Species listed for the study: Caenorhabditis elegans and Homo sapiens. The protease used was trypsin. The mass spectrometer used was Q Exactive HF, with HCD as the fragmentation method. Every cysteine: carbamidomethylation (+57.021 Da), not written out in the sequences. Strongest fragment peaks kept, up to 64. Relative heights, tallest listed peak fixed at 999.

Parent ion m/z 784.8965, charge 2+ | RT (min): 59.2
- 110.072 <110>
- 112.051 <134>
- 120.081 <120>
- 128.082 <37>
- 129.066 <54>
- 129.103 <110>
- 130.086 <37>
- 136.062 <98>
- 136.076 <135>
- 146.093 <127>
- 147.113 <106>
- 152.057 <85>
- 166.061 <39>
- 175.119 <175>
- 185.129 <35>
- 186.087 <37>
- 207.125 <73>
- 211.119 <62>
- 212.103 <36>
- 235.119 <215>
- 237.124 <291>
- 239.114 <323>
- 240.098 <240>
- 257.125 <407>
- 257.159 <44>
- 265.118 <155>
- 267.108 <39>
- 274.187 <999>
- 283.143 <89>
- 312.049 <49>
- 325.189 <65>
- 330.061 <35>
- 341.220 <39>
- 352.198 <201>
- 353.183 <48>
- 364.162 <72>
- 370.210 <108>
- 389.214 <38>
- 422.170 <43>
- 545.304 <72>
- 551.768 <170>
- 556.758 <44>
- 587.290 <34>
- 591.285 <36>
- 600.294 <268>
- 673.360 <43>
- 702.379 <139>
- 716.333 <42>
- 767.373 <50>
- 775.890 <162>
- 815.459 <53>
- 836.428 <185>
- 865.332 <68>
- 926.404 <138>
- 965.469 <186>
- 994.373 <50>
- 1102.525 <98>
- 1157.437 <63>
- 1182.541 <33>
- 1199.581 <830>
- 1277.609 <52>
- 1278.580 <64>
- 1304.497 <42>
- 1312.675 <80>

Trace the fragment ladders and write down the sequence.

From precursor m/z 784.8965 and charge 2+, the neutral mass comes to 1567.778 Da.

The y series is read from the C-terminus and starts from water plus a proton (19.018):
y1 175.119: +156.101 = R
y2 274.187: +99.068 = V
y3 389.214: +115.027 = D
y 545.304: +156.090 = a gap (could be R, or G + V, in either order)
y 673.360: +128.056 = Q
y 836.428: +163.068 = Y
y 965.469: +129.041 = E
y 1102.525: +137.056 = H
y 1199.581: +97.056 = P
y 1312.675: +113.094 = L/I
Difference between MH+ and the last y ion: 256.11 = a gap consistent with Q + Q

b fragments, read from the N-terminus, starting with one proton (1.007):
b2 257.125: +256.118 = a gap consistent with Q + Q
b3 370.210: +113.085 = L/I

From these steps alone: <gap 256.118>LPHEYQ<gap 156.090>DVR. Any L could be I.

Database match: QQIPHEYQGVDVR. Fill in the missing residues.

256.118 Da is QQ, whose residues add up to 256.117.
156.090 Da is GV, whose residues add up to 156.090.
The whole peptide comes to 1567.774 Da, against 1567.778 measured.

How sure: 0.99
Ions assigned: 110.072 [imm(H)], 136.076 [imm(Y)], 175.119 [y1], 186.087 [int. QG], 207.125 [int. PH-CO], 235.119 [int. PH], 239.114 [b2-H2O], 240.098 [b2-NH3], 257.125 [b2], 257.159 [y2-NH3], 267.108 [int. HE], 274.187 [y2], 352.198 [b3-H2O], 353.183 [b3-NH3], 364.162 [int. PHE], 370.210 [b3], 389.214 [y3], 545.304 [y5], 551.768 [y9++], 587.290 [b5-NH3], 591.285 [y10-H2O++], 600.294 [y10++], 673.360 [y6], 716.333 [b6-NH3], 775.890 [precursor-H2O++], 836.428 [y7], 965.469 [y8], 1102.525 [y9], 1199.581 [y10], 1278.580 [b11-NH3], 1312.675 [y11]